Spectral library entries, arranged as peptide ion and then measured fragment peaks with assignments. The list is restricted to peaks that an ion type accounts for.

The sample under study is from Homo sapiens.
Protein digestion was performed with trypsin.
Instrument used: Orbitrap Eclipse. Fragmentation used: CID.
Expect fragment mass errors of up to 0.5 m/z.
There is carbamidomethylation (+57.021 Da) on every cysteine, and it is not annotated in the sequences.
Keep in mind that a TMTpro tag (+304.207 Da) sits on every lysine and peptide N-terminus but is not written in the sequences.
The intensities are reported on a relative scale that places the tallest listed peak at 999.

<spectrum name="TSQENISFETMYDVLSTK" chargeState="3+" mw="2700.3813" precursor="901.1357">
<mass_to_charge>451.33 452.34 552.40 603.42 639.42 640.36 734.53 752.49 753.46 778.02 786.90 819.68 868.57 926.12 966.63 975.66 977.58 978.51 1023.09 1032.19 1064.61 1075.65 1117.22 1129.71 1211.66 1340.69</mass_to_charge>
<ab>375 63 218 193 313 76 40 124 47 184 106 38 177 153 80 814 144 55 52 999 44 408 402 43 55 65</ab>
<label>"y1" "y1 iso1" "y2" "b3-H2O" "y3" "y3 iso1" "y4-H2O" "y4" "y4 iso1" "b11-H2O 2+" "b11 2+" "y11 2+" "b12 2+" "b13 2+" "y6" "b14 2+" "b6" "b6 iso1" "b15-H2O 2+" "b15 2+" "b7" "b16 2+" "b17-H2O 2+" "y7" "b8" "b9"</label>
</spectrum>
Certainty: confident

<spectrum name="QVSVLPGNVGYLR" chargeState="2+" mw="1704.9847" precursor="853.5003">
<mass_to_charge>405.31 433.27 504.36 508.34 515.37 532.35 601.43 619.41 690.45 700.46 718.45 719.50 778.49 831.56 832.57 844.83 875.50 876.53 988.58 989.52 1087.64 1088.65 1174.68 1175.72 1198.83 1199.64 1273.75 1274.82 1401.82 1418.82 1531.90</mass_to_charge>
<ab>42 337 51 42 41 252 50 230 74 148 339 40 45 884 132 187 999 133 401 80 188 47 613 142 109 66 499 122 61 43 94</ab>
<label>"a1" "b1" "a2" "y4" "b2-NH3" "b2" "b3-H2O" "b3" "a4" "b4-H2O" "b4" "b4 iso1" "y7" "b5" "b5 iso1" "precursor-H2O 2+" "y8" "y8 iso1" "y9" "y9 iso1" "y10" "y10 iso1" "y11" "y11 iso1" "b9" "b9 iso1" "y12" "y12 iso1" "b11-NH3" "b11" "b12"</label>
</spectrum>
Certainty: confident

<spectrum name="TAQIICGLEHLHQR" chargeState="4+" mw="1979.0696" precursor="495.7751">
<mass_to_charge>303.27 345.82 359.79 384.07 406.32 421.76 440.31 459.39 466.99 477.39 478.28 575.46 605.41 606.41 632.03 688.58 718.44 719.44 831.54</mass_to_charge>
<ab>91 25 146 103 31 298 27 119 26 134 42 999 325 74 814 444 254 73 30</ab>
<label>"y2" "y5 2+" "b4 2+" "y9 3+" "b1" "y10 3+" "y3" "b2-H2O or y11 3+" "y7 2+" "b2" "b2 iso1" "y9 2+" "b3" "b3 iso1" "y10 2+" "y11 2+" "b4" "b4 iso1" "b5"</label>
</spectrum>
Certainty: confident

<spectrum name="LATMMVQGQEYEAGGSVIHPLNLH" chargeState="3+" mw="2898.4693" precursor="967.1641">
<mass_to_charge>476.39 569.00 572.59 593.39 594.37 697.42 712.39 721.49 730.43 731.54 754.12 825.48 843.53 852.58 853.47 910.98 942.53 951.58 952.65 1020.05 1029.69 1079.61 1080.65 1086.71 1136.59 1143.67 1144.75 1154.21 1202.62 1214.66 1215.58 1241.72 1259.42 1264.72 1316.41 1343.67 1344.76 1372.69 1393.74 1506.87</mass_to_charge>
<ab>68 78 88 407 67 346 121 172 208 68 97 65 280 373 76 103 106 306 74 137 196 343 110 102 95 373 213 999 65 255 73 75 106 85 187 174 68 321 202 166</ab>
<label>"b6 2+" "b8 2+" "y11 2+" "y5" "y5 iso1" "b10 2+" "y6-H2O" "b4" "y6" "y6 iso1" "y14 2+" "y7-H2O" "y7" "b5" "b5 iso1" "y17 2+" "y8" "b6" "b6 iso1" "b17-H2O 2+" "y9" "b7" "b7 iso1" "y10" "b8" "y11" "y11 iso1" "b19 2+" "b20 2+" "y12" "y12 iso1" "y23 2+" "b21 2+" "b9" "b22 2+" "y13" "y13 iso1" "b23 2+" "b10" "y14"</label>
</spectrum>
Certainty: confident

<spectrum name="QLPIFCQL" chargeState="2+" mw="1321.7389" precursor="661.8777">
<mass_to_charge>260.18 403.18 420.22 433.30 546.39 547.40 567.26 568.32 626.45 643.47 644.43 652.86 756.56 757.56 777.44 778.45 890.59 903.60 904.70 1063.63 1064.57</mass_to_charge>
<ab>84 87 284 176 999 138 459 86 71 615 279 312 910 139 818 127 157 834 196 425 127</ab>
<label>"y2" "y3-NH3" "y3" "b1" "b2" "b2 iso1" "y4" "y4 iso1" "b3-NH3" "b3" "b3 iso1" "precursor-H2O 2+" "b4" "b4 iso1" "y6" "y6 iso1" "y7" "b5" "b5 iso1" "b6" "b6 iso1"</label>
</spectrum>
Certainty: confident